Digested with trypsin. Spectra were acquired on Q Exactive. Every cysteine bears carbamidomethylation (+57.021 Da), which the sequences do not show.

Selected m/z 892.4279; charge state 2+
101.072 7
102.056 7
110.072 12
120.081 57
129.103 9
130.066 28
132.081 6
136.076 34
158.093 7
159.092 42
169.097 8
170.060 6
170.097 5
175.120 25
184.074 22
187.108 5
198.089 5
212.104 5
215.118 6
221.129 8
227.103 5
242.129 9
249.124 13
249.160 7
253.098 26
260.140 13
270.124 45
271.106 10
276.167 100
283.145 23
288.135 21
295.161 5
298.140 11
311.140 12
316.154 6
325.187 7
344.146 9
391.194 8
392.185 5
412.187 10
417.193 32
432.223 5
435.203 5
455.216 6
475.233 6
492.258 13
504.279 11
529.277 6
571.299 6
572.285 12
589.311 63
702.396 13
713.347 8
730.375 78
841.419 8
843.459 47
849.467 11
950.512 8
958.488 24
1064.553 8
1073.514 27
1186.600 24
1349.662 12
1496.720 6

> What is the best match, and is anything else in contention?
WTFYLDDIPELDTR
Assignment confidence: confident, 99%

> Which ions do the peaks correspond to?
  276.17 y2
  730.38 y6
  120.08 immonium F
  843.46 y7
  270.12 b2-H2O
  159.09 immonium W
  136.08 immonium Y
  417.19 b3-H2O
  1073.51 y9
  175.12 y1
  958.49 y8
  1186.60 y10
  283.15 internal FY-CO
  288.14 b2
  249.12 internal TF
  260.14 a2
  311.14 internal FY
  1349.66 y11
  504.28 y4
  412.19 internal TFY
  344.15 internal LDD
  713.35 y6-NH3
  221.13 internal TF-CO
  391.19 y3
  158.09 y1-NH3
  102.06 immonium E
  1496.72 y12
  455.22 internal DIPE
  227.10 internal PE
  392.19 internal YLD
  435.20 b3

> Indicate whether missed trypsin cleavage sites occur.
No, none.

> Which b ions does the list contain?
b2 and b3.

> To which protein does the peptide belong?
Phenol 2-monooxygenase (NCU03023, Q7SGZ3), residues 577 to 590.